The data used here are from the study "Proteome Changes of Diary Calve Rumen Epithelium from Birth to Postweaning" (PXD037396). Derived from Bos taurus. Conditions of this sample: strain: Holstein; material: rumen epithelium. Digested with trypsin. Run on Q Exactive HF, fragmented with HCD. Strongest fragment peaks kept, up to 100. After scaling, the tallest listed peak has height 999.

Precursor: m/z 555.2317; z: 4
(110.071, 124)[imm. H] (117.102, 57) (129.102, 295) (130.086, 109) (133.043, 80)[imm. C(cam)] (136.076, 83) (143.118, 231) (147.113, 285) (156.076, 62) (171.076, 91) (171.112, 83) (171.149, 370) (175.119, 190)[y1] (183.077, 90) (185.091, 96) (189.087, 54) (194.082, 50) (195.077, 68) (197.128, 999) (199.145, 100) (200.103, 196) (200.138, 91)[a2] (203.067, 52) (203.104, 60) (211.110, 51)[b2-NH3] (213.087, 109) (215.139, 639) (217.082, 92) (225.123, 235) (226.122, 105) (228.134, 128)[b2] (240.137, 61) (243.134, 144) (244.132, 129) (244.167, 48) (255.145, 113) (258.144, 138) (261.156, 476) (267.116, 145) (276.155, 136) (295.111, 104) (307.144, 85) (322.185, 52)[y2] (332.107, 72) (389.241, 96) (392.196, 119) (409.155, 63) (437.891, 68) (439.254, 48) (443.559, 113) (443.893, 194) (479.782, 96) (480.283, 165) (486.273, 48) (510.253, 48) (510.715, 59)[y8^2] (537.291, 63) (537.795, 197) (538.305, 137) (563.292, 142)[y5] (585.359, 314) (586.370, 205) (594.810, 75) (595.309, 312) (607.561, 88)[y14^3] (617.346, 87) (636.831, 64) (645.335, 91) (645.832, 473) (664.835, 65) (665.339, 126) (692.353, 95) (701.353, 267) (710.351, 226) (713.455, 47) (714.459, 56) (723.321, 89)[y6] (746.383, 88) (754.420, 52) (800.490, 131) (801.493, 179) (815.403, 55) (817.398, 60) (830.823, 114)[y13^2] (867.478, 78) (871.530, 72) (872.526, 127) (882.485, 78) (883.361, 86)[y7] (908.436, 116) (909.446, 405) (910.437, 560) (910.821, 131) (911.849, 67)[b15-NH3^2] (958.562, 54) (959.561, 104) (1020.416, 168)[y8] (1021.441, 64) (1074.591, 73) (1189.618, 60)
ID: VQAVC[+57.0215]C[+57.0215]EDHVHC[+57.0215]C[+57.0215]PSGFR, very likely, 90%
Mods: carbamidomethylation on C5, carbamidomethylation on C6, carbamidomethylation on C12 and carbamidomethylation on C13; Formula: C89H136N30O29S4; Precursor mass error: +0.2 ppm; Source protein: Progranulin (GRN, E1BHY6); Protein positions: 314-331; Species: Bos taurus; Measured neutral mass: 2216.898 Da; Peptide ends: one end was not made by the enzyme; Stretches of unproven order: V1-Q2, A3-V4, C6-V10, P14-G16